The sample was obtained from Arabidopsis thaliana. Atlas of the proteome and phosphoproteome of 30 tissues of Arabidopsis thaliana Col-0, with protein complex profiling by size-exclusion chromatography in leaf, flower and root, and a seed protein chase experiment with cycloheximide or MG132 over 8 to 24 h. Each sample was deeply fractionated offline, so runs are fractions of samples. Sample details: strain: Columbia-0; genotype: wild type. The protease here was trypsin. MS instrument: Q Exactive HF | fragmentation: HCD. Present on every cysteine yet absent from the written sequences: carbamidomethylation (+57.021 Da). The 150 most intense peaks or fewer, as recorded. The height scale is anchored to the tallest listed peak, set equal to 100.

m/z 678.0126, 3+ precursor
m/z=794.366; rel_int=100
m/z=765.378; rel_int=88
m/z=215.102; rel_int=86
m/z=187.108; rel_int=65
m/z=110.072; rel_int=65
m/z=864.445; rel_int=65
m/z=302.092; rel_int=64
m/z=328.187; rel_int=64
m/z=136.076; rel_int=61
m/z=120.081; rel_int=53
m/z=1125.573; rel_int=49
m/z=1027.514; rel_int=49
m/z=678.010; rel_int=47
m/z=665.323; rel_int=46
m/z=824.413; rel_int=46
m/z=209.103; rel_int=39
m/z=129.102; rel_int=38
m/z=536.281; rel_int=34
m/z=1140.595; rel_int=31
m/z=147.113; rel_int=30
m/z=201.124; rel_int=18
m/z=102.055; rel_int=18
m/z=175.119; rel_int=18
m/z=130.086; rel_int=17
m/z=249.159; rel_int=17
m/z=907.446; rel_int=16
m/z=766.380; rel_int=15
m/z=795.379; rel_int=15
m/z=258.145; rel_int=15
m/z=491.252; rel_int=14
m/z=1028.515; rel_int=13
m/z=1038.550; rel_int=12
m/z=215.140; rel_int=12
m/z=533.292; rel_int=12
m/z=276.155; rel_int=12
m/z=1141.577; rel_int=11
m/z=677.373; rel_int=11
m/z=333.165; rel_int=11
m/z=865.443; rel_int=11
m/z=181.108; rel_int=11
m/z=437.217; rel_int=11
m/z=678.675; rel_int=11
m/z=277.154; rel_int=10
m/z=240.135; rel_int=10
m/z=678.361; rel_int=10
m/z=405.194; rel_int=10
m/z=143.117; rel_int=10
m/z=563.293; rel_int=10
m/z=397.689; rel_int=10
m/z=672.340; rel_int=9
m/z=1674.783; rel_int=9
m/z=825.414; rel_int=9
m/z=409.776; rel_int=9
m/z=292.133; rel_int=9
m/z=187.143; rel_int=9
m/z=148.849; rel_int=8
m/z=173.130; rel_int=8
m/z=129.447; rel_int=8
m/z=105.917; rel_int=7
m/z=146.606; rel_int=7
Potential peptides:
1. HADLVEEISTLYQKEEK [firm]
Mods: none | Elemental formula: C89H142N22O32 | Backbone bonds with an ion: 12 of 16 | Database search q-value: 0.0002 | Measured neutral mass: 2031.016 Da | Stretches of unproven order: H1-A2, D3-L4, T10-L11, Y12-Q13
Marked peaks:
  147.113 y1
  276.155 y2
  405.194 y3
  533.292 y4
  824.413 y6
  1038.550 y8
  1125.573 y9
  563.293 y9++
  209.103 b2
  437.217 b4
  536.281 b5
  665.323 b6
  333.165 b6++
  794.366 b7
  397.689 b7++
  907.446 b8
  129.102 y1-H2O
  130.086 y1-NH3
  258.145 y2-H2O
  181.108 a2
  672.340 precursor-NH3+++
  678.010 precursor+++
  173.130 int(IS-CO)
  187.143 int(TL-CO)
  201.124 int(IS)
  215.140 int(TL)
  249.159 int(LY-CO)
  277.154 int(LY)
  328.187 int(DLV)
  102.055 immonium E
  110.072 immonium H
  136.076 immonium Y
  825.414 y6 iso1